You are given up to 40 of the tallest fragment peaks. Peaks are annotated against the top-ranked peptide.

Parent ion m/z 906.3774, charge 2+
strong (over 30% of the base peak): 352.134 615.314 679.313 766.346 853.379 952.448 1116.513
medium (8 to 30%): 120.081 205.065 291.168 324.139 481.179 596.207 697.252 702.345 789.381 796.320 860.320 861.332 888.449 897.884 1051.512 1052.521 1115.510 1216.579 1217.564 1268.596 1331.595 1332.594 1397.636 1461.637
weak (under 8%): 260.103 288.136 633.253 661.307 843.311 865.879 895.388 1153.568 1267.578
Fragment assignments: 120.08 imm(F), 205.07 b2, 288.14 b3-CH4SO, 291.17 y3, 324.14 a3, 352.13 b3, 481.18 b4, 596.21 b5, 615.31 y7-CH4SO, 633.25 b6-CH4SO, 661.31 y7-H2O, 679.31 y7, 697.25 b6, 702.35 y8-CH4SO, 766.35 y8, 789.38 y9-CH4SO, 796.32 b7-CH4SO, 853.38 y9, 860.32 b7, 888.45 y10-CH4SO, 895.39 b8-CH4SO, 952.45 y10, 1051.51 y11-CH4SO, 1115.51 y11, 1331.60 y13
Proposed peptide: M[Oxidation]GFEDTYVSSPGSM[Oxidation]SGK (prob. 99%)
Molecular formula: C75H114N18O30S2 | Calculated monoisotopic mass: 1810.7390 Da | Intensity explained: 76% | Backbone bonds with an ion: 10 of 16 | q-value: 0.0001 | Protein match: Photosynthetic NDH subunit of subcomplex B 2, chloroplastic (KIW84_032995, A0A9D4XZ08) | Protein positions: 301-317 | Order not fixed by the main ion series: M1-G2, P11-M14, S15-K17

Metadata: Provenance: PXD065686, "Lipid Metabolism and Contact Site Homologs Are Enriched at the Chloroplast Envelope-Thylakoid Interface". Source organism: Lathyrus oleraceus. Pea chloroplasts were lysed, and membranes were separated on discontinuous then continuous sucrose gradients. Fractions were TCA-precipitated, gel-loaded and digested in-gel with trypsin. Peptides were run by nano-LC-MS/MS on a CSH C18 column with an Orbitrap Eclipse and searched with Mascot. Experimental condition: material: chloroplast membrane fraction; extract: sucrose gradient membrane fraction, in-gel tryptic digest. Peptides were generated by digestion with trypsin. Note that the instrument was Orbitrap Eclipse.